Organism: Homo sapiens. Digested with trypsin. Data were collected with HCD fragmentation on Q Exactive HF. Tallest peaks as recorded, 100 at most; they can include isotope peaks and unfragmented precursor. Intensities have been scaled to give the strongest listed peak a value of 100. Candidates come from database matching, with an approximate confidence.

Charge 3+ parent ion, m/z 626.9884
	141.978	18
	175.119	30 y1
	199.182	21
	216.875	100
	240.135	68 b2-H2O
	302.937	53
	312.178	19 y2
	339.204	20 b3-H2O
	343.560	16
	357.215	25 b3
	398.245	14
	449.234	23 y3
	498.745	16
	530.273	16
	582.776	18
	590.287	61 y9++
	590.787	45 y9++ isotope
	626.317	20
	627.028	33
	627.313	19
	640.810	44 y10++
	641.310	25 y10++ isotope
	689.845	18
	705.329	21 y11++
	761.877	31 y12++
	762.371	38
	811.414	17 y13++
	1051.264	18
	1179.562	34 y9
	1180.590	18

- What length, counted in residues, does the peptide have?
  A total of 15 residues.

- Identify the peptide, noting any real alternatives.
  #1 EKVIETPENDFKHHR, 99%

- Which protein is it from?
  Nuclear speckle splicing regulatory protein 1 (NSRP1, Q9H0G5), residues 270 to 284.

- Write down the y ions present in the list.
  y1, y2, y3, y9, y10, y11, y12 and y13.

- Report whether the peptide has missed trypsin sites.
  2 altogether: after K2 and K12.